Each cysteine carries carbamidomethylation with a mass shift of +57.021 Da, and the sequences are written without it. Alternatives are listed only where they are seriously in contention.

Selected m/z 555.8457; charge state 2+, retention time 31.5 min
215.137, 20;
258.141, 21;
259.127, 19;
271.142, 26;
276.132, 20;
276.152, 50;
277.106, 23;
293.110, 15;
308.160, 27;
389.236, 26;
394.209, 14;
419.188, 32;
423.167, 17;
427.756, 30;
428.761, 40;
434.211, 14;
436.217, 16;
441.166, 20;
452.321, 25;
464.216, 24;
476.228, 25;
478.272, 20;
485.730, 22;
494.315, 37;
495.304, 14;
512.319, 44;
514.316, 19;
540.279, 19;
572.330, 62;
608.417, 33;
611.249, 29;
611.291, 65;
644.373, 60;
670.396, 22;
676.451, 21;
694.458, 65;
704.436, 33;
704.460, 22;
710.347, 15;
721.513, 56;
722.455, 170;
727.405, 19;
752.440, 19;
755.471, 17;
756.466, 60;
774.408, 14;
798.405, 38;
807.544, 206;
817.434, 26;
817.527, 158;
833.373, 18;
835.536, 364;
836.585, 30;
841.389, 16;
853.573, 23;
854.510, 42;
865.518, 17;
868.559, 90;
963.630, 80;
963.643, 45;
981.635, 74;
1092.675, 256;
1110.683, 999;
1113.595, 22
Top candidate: ELLRPLLKE
Estimated probability: 99%
PTMs: none; Chemical formula: C51H91N13O14; Calculated monoisotopic mass: 1109.6808 Da; Error: -3.6 ppm; Matched intensity: 63%; Neutral mass: 1109.677 Da
Explained peaks:
215.137, 20 (a2);
258.141, 21 (y2-H2O);
259.127, 19 (y2-NH3);
271.142, 26 (?);
276.132, 20 (?);
276.152, 50 (y2);
277.106, 23 (?);
293.110, 15 (?);
308.160, 27 (?);
389.236, 26 (y3);
394.209, 14 (?);
419.188, 32 (?);
423.167, 17 (?);
427.756, 30 (?);
428.761, 40 (?);
434.211, 14 (?);
436.217, 16 (?);
441.166, 20 (?);
452.321, 25 (int(PLLK));
464.216, 24 (?);
476.228, 25 (?);
478.272, 20 (?);
485.730, 22 (?);
494.315, 37 (b4-H2O);
495.304, 14 (?);
512.319, 44 (b4);
514.316, 19 (?);
540.279, 19 (?);
572.330, 62 (?);
608.417, 33 (?);
611.249, 29 (?);
611.291, 65 (?);
644.373, 60 (?);
670.396, 22 (?);
676.451, 21 (?);
694.458, 65 (a6);
704.436, 33 (b6-H2O);
704.460, 22 (?);
710.347, 15 (?);
721.513, 56 (?);
722.455, 170 (b6);
727.405, 19 (?);
752.440, 19 (?);
755.471, 17 (y6);
756.466, 60 (?);
774.408, 14 (?);
798.405, 38 (?);
807.544, 206 (a7);
817.434, 26 (?);
817.527, 158 (b7-H2O);
833.373, 18 (?);
835.536, 364 (b7);
836.585, 30 (?);
841.389, 16 (?);
853.573, 23 (?);
854.510, 42 (?);
865.518, 17 (?);
868.559, 90 (y7);
963.630, 80 (b8);
963.643, 45 (?);
981.635, 74 (y8);
1092.675, 256 (?);
1110.683, 999 (prec);
1113.595, 22 (?)

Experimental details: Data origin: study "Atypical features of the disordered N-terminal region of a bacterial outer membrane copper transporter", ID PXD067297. The sample derives from Caulobacter vibrioides NA1000. Recorded for this sample: strain: NA1000; medium: PYE. Cleavage enzyme: trypsin. Which instrument? timsTOF Pro.